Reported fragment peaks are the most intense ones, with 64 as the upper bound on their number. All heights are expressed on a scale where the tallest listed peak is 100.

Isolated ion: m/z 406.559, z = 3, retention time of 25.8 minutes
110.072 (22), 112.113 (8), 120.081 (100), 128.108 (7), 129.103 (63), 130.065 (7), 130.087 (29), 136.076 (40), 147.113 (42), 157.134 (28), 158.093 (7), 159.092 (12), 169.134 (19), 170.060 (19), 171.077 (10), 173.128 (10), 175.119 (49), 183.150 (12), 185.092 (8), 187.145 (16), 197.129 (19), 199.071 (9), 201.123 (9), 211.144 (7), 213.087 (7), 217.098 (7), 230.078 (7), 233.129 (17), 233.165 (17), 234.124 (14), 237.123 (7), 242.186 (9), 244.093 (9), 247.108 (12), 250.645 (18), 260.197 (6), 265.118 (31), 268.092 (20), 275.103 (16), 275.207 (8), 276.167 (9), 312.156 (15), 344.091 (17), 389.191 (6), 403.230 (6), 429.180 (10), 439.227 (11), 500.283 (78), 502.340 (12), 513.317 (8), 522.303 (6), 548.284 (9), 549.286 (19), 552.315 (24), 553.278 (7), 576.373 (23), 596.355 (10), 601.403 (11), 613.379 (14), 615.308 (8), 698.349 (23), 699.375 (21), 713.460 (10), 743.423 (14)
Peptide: PYTIFHQALK (prob. 55%)
Identified fragments:
110.07 → Imm-H
120.08 → Imm-F
129.10 → y1-H2O
130.09 → y1-NH3
136.08 → Imm-Y
147.11 → y1
233.13 → a2
242.19 → y2-H2O
260.20 → y2
596.36 → y5
743.42 → y6

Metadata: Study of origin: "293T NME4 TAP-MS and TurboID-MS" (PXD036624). The sample was taken from Homo sapiens. Sample conditions: strain: HEK293T; material: cells; treatment: bait: NME4. Digestion: trypsin. Instrument: Q Exactive HF; fragmentation: HCD.